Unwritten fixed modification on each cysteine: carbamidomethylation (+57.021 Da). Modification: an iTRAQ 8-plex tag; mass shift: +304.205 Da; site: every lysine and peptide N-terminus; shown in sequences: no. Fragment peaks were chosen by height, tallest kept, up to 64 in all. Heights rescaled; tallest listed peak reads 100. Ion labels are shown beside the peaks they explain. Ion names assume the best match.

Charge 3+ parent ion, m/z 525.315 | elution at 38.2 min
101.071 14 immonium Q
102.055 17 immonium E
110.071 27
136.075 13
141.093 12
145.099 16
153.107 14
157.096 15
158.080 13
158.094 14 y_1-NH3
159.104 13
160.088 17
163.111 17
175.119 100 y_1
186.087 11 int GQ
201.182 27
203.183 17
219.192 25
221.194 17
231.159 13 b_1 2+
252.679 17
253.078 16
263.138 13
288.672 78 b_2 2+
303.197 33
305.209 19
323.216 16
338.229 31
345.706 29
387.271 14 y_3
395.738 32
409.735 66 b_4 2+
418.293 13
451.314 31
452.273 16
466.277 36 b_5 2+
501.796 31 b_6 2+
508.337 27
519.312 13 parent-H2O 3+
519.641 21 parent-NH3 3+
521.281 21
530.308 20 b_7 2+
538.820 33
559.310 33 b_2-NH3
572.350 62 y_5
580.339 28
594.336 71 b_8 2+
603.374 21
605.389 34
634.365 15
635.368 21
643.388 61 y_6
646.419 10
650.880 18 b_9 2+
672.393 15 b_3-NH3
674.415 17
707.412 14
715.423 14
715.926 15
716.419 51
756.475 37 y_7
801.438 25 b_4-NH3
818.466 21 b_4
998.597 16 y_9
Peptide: RDLELAGQLVR (near certain, 99%)
Modified residues: only the fixed ones; Formula: C61[13C]7H120N21[15N]O20; Calculated monoisotopic mass: 1572.9254 Da; Explained intensity: 49%; Protein: FAS1 domain-containing protein (C7M84_004579, A0A3R7P6G3); Residues: 74-84; Protein's organism: Penaeus vannamei; Neutral mass: 1572.923 Da; Order not fixed by the main ion series: L3-E4

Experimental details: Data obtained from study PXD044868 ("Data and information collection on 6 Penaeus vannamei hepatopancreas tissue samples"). Organism of origin: Penaeus vannamei. Shrimp (Penaeus vannamei) were injected with dsRNA against interferon regulatory factor (PvIRF) or control EGFP dsRNA, then infected with white spot syndrome virus 12 h later. Hepatopancreas was collected 12 h after infection, pooled into three subgroups per group, and profiled by iTRAQ quantitative proteomics. Conditions of this sample: material: hepatopancreas; treatment: white spot syndrome virus infection; time: 12 h post infection. Cleavage enzyme: trypsin. Instrument of acquisition: Q Exactive HF.